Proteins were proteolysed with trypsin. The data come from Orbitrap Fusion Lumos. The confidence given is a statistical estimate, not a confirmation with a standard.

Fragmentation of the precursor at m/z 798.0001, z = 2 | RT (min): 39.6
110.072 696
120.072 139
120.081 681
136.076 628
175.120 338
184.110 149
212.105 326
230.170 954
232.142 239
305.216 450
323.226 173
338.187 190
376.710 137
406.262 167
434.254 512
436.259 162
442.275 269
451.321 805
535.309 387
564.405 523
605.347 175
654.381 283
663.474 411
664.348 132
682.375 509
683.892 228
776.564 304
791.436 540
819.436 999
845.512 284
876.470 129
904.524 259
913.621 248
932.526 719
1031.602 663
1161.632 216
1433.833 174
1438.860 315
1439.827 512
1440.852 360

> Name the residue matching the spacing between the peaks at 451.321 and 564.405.
The step is 113.084; leucine or isoleucine (L/I) has residue mass 113.084 and matches it.

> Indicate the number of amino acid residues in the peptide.
The peptide is 8 residues long.

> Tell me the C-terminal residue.
Lysine (K).

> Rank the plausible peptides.
(tmtpro)-ETFHLVLK(tmtpro) (prob. 0.99)

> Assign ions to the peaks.
- 110.072: H immonium
- 120.081: F immonium
- 305.216: cleaved tag
- 406.262: a1
- 434.254: b1
- 451.321: y1
- 535.309: b2
- 564.405: y2
- 654.381: a3
- 663.474: y3
- 682.375: b3
- 776.564: y4
- 791.436: a4
- 819.436: b4
- 904.524: a5
- 913.621: y5
- 932.526: b5
- 1031.602: b6